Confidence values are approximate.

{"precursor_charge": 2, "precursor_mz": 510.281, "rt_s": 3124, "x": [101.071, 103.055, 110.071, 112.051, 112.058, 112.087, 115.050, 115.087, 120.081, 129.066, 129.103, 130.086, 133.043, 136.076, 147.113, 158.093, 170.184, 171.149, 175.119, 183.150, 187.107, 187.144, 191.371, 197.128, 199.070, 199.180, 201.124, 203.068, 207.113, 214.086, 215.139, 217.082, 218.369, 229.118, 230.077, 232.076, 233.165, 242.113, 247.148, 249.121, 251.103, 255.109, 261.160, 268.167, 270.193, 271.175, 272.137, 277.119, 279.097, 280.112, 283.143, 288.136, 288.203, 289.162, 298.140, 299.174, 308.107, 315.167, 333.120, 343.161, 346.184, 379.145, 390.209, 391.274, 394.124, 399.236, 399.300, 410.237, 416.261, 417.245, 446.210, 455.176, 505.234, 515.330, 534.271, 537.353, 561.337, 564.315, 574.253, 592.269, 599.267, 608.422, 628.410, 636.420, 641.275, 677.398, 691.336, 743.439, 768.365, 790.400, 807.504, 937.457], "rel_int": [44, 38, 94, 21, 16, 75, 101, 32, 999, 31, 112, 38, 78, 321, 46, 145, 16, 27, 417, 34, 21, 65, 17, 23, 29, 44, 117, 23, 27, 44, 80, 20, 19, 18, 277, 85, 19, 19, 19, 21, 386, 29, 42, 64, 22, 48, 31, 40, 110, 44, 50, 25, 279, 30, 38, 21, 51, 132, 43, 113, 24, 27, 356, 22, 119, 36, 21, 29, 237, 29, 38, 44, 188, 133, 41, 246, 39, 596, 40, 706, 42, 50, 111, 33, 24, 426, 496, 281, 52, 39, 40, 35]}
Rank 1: GGDLIFEIR
Probability correct: 99%
Other contenders: none in contention
Chemical formula: C46H74N12O14
Backbone bonds with an ion: 7 of 8
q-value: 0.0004
Protein match: GTPase Obg (obgE, S6A7Z1)
Residues: 75-83
Explained peaks: F immonium = 120.081, y4+ = 564.315, y5+ = 677.398, y1+ = 175.119, y2+ = 288.203, b3+ = 230.077, y1-NH3+ = 158.093, a4+ = 315.167, b4+ = 343.161, b2+ = 115.050, R-NH3 immonium = 112.087, y2-NH3+ = 271.175, y3-H2O+ = 399.236, y3+ = 417.245, y2-H2O+ = 270.193
Probably co-isolated: ITAC[+57.0215]FFVVSDTNR [z=3] - b2+ = 215.139, y2+ = 289.162, y3+ = 390.209, b4+ = 446.210, y4+ = 505.234, y5+ = 592.269, y6+ = 691.336, y7+ = 790.400

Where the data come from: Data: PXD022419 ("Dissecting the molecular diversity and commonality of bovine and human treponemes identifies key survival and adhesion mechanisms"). The sample: organism: Treponema pedis; material: cell pellet. For digestion, trypsin was used. Acquisition instrument: Q Exactive.